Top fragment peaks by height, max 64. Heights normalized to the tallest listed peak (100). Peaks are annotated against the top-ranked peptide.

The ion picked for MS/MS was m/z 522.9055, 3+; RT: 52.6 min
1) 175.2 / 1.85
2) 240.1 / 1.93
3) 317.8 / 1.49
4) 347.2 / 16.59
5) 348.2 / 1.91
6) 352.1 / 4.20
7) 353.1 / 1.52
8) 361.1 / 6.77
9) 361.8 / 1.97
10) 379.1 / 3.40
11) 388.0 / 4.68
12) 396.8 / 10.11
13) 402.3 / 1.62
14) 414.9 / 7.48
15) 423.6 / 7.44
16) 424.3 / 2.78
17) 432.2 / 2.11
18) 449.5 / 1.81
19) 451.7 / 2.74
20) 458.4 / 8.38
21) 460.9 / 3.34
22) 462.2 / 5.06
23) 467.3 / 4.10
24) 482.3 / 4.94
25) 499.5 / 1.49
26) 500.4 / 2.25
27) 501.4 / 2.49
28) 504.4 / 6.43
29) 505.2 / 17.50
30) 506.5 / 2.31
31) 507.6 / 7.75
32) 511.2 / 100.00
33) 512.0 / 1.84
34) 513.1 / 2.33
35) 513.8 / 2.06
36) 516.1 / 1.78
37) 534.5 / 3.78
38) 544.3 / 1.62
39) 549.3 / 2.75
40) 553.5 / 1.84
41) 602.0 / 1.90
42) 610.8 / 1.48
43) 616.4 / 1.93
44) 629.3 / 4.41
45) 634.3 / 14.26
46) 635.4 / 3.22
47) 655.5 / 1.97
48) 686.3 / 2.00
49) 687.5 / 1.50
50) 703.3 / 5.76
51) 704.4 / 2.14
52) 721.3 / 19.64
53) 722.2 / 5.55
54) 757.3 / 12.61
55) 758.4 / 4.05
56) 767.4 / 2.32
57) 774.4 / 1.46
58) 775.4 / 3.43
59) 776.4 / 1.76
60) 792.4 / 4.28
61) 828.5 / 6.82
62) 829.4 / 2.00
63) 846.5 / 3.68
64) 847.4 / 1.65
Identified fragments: 347.2 (y3), 462.2 (y4), 634.3 (y6), 721.3 (y7), 361.1 (y7++), 792.4 (y8), 396.8 (y8++), 432.2 (y9++), 460.9 (y10++), 534.5 (y11++), 500.4 (b4), 775.4 (b7), 846.5 (b8), 467.3 (b9++), 703.3 (y7-H2O), 482.3 (b4-H2O), 629.3 (b5-H2O), 686.3 (b6-H2O), 828.5 (b8-H2O), 458.4 (b9-H2O++), 635.4 (y6 iso1), 722.2 (y7 iso1), 776.4 (b7 iso1), 847.4 (b8 iso1)
Best hit: EKIEFGAASDGDGDR
Confidence in the match: 0.99
Mods: none
Formula: C64H99N19O27
Calculated monoisotopic mass: 1565.6958 Da
From protein: Phosphoglucomutase 2 (PGM2, P37012)
Residues: 281-295
Taxon: Saccharomyces cerevisiae

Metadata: The sample analysed here came from Saccharomyces cerevisiae. The sample: run type: fraction series; material: daughter cells; time: one synchronized cell cycle from virgin G1 cells; fraction: 2. The digestion used trypsin. The instrument used was LTQ Orbitrap. Expect fragment mass errors of up to 0.5 m/z.